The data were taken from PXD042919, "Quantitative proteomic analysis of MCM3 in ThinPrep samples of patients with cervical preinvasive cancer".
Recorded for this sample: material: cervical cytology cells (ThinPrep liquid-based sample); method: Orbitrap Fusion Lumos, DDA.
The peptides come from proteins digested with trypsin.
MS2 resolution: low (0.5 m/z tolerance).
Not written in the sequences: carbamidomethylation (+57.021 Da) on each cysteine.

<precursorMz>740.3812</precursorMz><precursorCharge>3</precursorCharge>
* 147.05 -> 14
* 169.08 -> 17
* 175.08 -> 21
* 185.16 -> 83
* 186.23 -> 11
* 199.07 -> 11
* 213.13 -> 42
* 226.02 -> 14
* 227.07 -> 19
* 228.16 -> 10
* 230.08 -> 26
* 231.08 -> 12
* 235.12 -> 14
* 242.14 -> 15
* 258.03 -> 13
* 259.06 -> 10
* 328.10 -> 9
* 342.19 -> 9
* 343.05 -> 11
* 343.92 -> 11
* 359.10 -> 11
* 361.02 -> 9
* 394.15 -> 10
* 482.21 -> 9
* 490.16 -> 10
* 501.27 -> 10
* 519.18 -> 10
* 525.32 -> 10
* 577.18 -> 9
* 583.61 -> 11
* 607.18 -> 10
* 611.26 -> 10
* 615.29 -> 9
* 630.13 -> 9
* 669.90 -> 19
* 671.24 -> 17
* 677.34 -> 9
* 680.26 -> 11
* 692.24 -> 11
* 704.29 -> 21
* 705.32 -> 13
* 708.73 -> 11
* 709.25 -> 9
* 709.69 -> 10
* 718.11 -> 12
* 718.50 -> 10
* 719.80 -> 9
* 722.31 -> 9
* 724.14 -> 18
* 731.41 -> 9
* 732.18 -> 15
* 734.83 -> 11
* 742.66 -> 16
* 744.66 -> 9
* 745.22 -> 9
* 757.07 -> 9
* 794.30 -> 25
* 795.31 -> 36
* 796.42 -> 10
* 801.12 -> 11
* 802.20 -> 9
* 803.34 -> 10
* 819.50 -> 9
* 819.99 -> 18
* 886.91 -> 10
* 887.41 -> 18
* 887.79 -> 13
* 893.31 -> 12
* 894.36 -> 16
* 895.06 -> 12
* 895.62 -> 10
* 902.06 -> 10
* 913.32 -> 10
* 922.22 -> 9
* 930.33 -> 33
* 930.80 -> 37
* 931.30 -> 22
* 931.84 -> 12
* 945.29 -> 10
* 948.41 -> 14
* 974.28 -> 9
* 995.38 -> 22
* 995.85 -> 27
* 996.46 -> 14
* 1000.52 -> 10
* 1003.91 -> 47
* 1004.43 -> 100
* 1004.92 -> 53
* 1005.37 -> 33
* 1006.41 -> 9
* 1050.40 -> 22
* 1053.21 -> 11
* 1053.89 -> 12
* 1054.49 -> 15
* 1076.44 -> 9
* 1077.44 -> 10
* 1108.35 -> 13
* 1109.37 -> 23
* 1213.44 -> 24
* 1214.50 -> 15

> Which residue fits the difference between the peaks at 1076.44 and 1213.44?
The distance between the peaks is 137.00, which fits the residue mass of histidine (H), 137.06.

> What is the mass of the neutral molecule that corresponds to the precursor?
The expression (m/z − 1.00728) × 3 evaluates to 2218.122 Da.

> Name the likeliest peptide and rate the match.
IVFSGNLFQHQEDSKKWR [confident]

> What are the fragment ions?
175.08	y(1)
361.02	y(2)
704.29	y(5)
819.50	y(6)
948.41	y(7)
1076.44	y(8)
1213.44	y(9)
607.18	y(9)^2+
671.24	y(10)^2+
886.91	y(14)^2+
930.80	y(15)^2+
1004.43	y(16)^2+
213.13	b(2)
731.41	b(7)
342.19	b(3)-H2O
185.16	a(2)
1214.50	y(9) isotope

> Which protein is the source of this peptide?
Protein Niban 2 (NIBAN2, Q96TA1), residues 69 to 86.

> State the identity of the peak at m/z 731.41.
m/z 731.41 is due to b(7), that is, the first 7 residues (IVFSGNL), charge 1+.